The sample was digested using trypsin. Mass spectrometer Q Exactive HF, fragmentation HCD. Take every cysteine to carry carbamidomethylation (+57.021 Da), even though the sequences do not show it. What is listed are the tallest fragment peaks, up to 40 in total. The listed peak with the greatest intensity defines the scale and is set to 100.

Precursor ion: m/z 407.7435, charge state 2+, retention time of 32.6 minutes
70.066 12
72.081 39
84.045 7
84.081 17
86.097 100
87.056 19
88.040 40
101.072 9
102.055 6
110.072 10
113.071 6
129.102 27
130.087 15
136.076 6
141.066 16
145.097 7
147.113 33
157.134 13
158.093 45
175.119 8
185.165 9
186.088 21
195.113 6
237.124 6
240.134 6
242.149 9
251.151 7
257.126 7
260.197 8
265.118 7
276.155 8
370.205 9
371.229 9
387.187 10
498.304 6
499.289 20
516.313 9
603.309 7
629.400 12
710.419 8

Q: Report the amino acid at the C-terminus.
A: Lysine, i.e. K.

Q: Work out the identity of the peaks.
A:
m/z 147.113: y1 +K
m/z 260.197: y2 +L
m/z 516.313: y4 +QQ
m/z 629.400: y5 +I
m/z 186.088: b2 +NA
m/z 129.102: y1-18
m/z 130.087: y1-17
m/z 371.229: y3-17
m/z 498.304: y4-18
m/z 499.289: y4-17
m/z 87.056: a1
m/z 158.093: a2
m/z 242.149: internal IQ
m/z 257.126: internal QQ
m/z 84.045: imm. Q-17
m/z 84.081: imm. K-17
m/z 86.097: imm. L/I
m/z 101.072: imm. Q

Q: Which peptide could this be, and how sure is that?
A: NAIQQLK
Estimated confidence: 95%

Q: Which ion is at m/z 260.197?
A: Assignment for m/z 260.197: y2, i.e. the last 2 residues (LK), charge 1+.

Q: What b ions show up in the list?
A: b2.